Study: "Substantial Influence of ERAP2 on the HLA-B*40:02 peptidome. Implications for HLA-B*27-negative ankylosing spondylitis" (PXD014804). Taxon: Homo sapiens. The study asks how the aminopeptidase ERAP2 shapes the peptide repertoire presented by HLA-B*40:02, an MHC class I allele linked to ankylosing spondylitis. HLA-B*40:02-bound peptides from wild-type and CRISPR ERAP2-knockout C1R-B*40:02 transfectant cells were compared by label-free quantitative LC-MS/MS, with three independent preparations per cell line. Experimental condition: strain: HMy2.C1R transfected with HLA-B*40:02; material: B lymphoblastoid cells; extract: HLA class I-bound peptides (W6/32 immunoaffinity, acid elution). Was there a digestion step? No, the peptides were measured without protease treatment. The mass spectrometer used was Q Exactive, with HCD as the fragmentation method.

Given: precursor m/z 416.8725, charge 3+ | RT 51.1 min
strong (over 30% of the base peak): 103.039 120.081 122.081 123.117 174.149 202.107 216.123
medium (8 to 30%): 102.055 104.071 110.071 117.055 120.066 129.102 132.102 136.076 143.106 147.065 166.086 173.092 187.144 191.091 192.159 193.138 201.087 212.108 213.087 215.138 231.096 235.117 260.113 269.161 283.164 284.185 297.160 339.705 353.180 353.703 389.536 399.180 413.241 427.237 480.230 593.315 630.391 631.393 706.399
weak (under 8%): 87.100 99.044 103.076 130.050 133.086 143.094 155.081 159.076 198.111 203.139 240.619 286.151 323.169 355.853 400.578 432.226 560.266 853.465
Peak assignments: 120.066 -> y1 +T, 286.151 -> b2 +RE, 212.108 -> b3^2 +H, 480.230 -> b4 +G, 240.619 -> b4^2, 593.315 -> b5 +L, 297.160 -> b5^2, 706.399 -> b6 +I, 353.703 -> b6^2, 853.465 -> b7 +F, 427.237 -> b7^2, 102.055 -> y1-18, 231.096 -> y2-18, 110.071 -> imm. H, 120.081 -> imm. F
First choice: REHGLIFM[+15.9949]ET, probability 99%
PTMs: oxidation on M8
Formula: C54H85N15O17S
Calculated mass: 1247.5969 Da
Precursor error: -0.9 ppm
Bond coverage: 7 of 9
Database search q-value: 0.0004
Measured neutral mass: 1247.596 Da
Order taken from the database: R1-E2, M8-E9